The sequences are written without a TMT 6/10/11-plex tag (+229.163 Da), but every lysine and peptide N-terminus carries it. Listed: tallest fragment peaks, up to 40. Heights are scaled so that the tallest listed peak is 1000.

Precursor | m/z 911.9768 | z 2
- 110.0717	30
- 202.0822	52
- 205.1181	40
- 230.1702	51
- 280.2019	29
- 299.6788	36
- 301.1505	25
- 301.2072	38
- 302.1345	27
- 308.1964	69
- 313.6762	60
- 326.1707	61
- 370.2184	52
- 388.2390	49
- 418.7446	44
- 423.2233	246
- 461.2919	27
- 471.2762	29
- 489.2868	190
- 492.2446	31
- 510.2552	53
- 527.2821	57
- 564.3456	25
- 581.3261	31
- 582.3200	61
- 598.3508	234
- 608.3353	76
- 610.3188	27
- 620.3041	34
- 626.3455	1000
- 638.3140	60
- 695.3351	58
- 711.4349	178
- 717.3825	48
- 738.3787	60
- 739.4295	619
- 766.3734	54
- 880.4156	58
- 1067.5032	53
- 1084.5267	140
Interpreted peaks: 205.1181 y2, 1084.5267 y11, 301.2072 b1, 388.2390 b2, 489.2868 b3, 626.3455 b4, 739.4295 b5, 581.3261 b9^2, 717.3825 b12^2, 301.1505 y3-H2O, 302.1345 y3-NH3, 1067.5032 y11-NH3, 471.2762 b3-H2O, 608.3353 b4-H2O, 461.2919 a3, 598.3508 a4, 711.4349 a5, 202.0822 int(NS), 308.1964 int(IPP), 326.1707 int(PLD), 423.2233 int(PPLD), 510.2552 int(PPLDS), 638.3140 int(PPLDSQ), 110.0717 immonium H, 230.1702 whole tag
Proposed peptide: ASTHIPPLDSQGANSV (99%)
Mods: only the fixed ones
Molecular formula: C75[13C]4H128N21[15N]O27
Explained intensity: 83%
Neutral mass: 1821.939 Da

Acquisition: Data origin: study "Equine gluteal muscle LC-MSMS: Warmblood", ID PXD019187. Source species: Equus caballus. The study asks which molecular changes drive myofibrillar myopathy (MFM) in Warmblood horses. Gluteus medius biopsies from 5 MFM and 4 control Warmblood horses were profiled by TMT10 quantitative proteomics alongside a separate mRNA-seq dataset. Enzyme used for proteolysis: trypsin. The experiment used Q Exactive HF as its mass spectrometer.